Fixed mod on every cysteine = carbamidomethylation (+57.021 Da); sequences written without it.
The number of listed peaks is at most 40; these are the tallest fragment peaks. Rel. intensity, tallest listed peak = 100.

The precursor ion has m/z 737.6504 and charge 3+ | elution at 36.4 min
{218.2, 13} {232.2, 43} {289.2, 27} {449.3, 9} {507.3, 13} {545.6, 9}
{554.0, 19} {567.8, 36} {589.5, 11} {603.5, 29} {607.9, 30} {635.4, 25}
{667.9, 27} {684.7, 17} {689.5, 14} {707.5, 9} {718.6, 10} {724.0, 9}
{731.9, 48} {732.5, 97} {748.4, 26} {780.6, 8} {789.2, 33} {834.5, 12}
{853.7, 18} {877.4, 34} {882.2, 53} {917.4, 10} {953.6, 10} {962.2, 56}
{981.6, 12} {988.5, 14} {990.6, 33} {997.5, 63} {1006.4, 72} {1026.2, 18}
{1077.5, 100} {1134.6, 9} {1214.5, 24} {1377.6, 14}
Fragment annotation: 232.2: y2 +GR, 507.3: y4 +CN(deam), 635.4: y5 +Q, 748.4: y6 +I, 877.4: y7 +E, 1006.4: y8 +E, 1077.5: y9 +A, 1214.5: y10 +H, 607.9: y10^2, 1377.6: y11 +Y, 689.5: y11^2, 853.7: y14^2 +KTV, 882.2: y15^2 +G, 962.2: y16^2 +C, 1026.2: y18^2 +GA, 684.7: y18^3, 218.2: b2 +CG, 289.2: b3 +A, 449.3: b4 +C, 834.5: b8, 1134.6: b10 +YH, 567.8: b10^2, 603.5: b11^2 +A, 667.9: b12^2 +E, 732.5: b13^2 +E, 990.6: b17^2, 981.6: b17-18^2, 780.6: y13-18^2 or b14-17^2, 789.2: b14^2 or y13^2, 988.5: y8-18 or y17-18^2, 997.5: y17^2 or b9, 731.9: prec-18^3
Leading candidate: CGACGKTVYHAEEIQCN(deam)GR (confidence 0.99)
Formula: C88H139N29O32S3 | Explained intensity: 92% | Cleavages seen: 14 of 18 | Protein match: Cysteine and glycine-rich protein 3 (CSRP3, A0A6J0SQ70) | Residues: 10-28

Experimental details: Taxon: Pogona vitticeps. Digestion: trypsin. Run on Orbitrap Fusion Lumos. Fragments were measured at unit resolution, so match them within 0.5 m/z.